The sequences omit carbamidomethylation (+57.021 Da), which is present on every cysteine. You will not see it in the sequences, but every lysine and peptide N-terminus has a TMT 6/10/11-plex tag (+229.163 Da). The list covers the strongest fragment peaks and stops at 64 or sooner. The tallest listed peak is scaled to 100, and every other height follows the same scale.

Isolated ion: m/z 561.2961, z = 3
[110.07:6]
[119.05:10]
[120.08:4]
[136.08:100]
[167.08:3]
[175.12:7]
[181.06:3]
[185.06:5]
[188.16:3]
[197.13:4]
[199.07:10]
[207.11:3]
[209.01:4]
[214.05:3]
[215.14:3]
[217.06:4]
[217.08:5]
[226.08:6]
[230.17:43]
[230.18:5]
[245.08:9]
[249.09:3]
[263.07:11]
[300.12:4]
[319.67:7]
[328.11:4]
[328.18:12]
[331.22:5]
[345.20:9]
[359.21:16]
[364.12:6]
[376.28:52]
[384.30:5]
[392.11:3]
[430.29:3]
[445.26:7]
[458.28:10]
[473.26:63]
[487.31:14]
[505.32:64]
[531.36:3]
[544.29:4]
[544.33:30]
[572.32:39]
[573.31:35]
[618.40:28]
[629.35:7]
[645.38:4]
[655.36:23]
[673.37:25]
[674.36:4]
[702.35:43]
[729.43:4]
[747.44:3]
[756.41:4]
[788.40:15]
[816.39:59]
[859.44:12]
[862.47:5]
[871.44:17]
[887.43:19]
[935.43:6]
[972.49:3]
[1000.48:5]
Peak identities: 376.28 y1 +K; 505.32 y2 +E; 618.40 y3 +I; 747.44 y4 +E; 862.47 y5 +D; 359.21 b1 +E; 473.26 b2 +N; 572.32 b3 +V; 673.37 b4 +T; 935.43 b6 +M(+15.99)D; 487.31 y2-H2O; 729.43 y4-H2O; 655.36 b4-H2O; 756.41 b5-CH4SO; 871.44 b6-CH4SO; 1000.48 b7-CH4SO; 331.22 a1; 445.26 a2; 544.33 a3; 645.38 a4; 217.08 int(DE-CO); 245.08 int(DE); 249.09 int(TM(+15.99)); 263.07 int(M(+15.99)D); 364.12 int(TM(+15.99)D); 392.11 int(M(+15.99)DE); 230.17 whole tag
Suggested sequence: ENVTM(+15.99)DEIEK
Match confidence: 99%
Elemental formula: C65[13C]8H122N14[15N]2O26S
Backbone bonds with an ion: 9 of 9
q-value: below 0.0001
Protein: ATP-dependent translocase ABCB1 (ABCB1, P08183)
Protein's organism: Homo sapiens
Observed mass: 1680.866 Da
Residues the ladder does not order: none

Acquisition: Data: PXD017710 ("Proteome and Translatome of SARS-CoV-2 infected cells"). Taxon: Homo sapiens. Experimental condition: run type: fraction series; material: cells; fraction: 2. The digest was prepared with trypsin. Setup: Q Exactive HF, HCD.